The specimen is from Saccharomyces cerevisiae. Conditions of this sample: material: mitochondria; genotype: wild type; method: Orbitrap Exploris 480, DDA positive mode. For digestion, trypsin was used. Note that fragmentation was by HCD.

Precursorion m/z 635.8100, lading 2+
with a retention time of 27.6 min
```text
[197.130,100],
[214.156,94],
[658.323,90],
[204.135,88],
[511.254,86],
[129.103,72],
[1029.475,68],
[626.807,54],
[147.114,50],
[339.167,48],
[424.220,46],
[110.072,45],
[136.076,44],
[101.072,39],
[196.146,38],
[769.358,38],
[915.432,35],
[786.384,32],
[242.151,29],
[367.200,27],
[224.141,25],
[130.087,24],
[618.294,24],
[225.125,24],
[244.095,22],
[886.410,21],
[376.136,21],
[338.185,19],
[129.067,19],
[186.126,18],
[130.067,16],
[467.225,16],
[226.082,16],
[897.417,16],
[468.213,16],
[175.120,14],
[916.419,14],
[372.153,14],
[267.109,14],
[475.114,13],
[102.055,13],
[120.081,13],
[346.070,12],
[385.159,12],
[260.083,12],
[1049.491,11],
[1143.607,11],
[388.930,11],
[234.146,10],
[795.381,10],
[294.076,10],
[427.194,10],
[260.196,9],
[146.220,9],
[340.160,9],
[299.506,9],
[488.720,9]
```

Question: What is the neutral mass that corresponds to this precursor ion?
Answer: Neutral mass: 1269.605 Da; formula: (m/z − 1.00728) × 2.

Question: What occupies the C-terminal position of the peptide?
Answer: Lysine (K)

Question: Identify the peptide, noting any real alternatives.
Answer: QLNEQFSGYGK - 0.99

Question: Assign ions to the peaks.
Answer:
a1 101.072
immonium E 102.055
immonium F 120.081
y1-H2O 129.103
y1-NH3 130.087
immonium Y 136.076
y1 147.114
y2-H2O 186.126
y2 204.135
a2 214.156
b2-H2O 224.141
b2-NH3 225.125
internal NE-H2O 226.082
b2 242.151
internal NE 244.095
b3-H2O 338.185
b3-NH3 339.167
y3 367.200
internal NEQ 372.153
y4 424.220
b4-H2O 467.225
b4-NH3 468.213
y5 511.254
precursor-H2O^2 626.807
y6 658.323
y7-NH3 769.358
y7 786.384
b8-H2O 886.410
y8-H2O 897.417
y8 915.432
y9 1029.475